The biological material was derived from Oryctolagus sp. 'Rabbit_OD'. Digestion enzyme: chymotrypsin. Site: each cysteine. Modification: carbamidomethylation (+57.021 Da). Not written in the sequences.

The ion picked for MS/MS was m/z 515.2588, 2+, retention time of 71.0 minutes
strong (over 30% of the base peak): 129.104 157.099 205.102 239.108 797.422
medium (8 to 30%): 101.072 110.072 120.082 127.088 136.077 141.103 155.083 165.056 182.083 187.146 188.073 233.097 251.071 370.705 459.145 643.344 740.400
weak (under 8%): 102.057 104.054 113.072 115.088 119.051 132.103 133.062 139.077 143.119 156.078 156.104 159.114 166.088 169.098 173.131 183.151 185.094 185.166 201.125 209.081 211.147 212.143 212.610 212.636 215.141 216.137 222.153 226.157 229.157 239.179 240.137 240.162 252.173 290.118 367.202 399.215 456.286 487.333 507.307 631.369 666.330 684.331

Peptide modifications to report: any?
No, none.

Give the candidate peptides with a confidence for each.
1. TMGPPREEL, confident, 98%

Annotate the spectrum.
102.057 = Imm-E | 104.054 = Imm-M | 132.103 = y1 | 205.102 = a2 | 233.097 = b2 | 290.118 = b3 | 370.705 = y6²⁺ | 399.215 = y7²⁺ | 643.344 = y5 | 740.400 = y6 | 797.422 = y7

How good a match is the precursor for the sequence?
Computed m/z 515.2553, giving +6.8 ppm error.